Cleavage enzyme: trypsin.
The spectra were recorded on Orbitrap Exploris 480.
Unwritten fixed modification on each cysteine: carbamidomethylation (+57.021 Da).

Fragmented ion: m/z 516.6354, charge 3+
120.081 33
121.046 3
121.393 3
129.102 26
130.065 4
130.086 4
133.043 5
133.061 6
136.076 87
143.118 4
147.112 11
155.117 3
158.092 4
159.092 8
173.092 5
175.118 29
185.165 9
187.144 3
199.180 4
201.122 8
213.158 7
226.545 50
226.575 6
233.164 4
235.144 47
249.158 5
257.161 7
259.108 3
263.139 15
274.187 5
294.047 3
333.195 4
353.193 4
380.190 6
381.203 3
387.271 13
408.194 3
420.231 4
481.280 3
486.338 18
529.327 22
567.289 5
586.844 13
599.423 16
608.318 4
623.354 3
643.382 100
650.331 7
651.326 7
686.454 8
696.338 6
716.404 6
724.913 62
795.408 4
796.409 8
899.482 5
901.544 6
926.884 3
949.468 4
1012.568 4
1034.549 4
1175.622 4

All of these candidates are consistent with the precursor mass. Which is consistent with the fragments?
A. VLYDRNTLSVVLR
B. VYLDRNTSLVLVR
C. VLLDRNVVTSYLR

Pick B, VYLDRNTSLVLVR. The b and y ions that match come to 10 for A, 14 for B and 3 for C.

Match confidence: 99%
Peak identities:
  136.076 immonium Y
  158.092 y1-NH3+
  175.118 y1+
  185.165 internal-LV-CO
  201.122 internal-SL
  213.158 internal-LV
  235.144 a2+
  257.161 y2-NH3+
  263.139 b2+
  274.187 y2+
  381.203 b6++
  387.271 y3+
  486.338 y4+
  529.327 y9++
  586.844 y10++
  599.423 y5+
  643.382 y11++
  686.454 y6+
  716.404 y12-NH3++
  724.913 y12++
  901.544 y8+
  949.468 b8+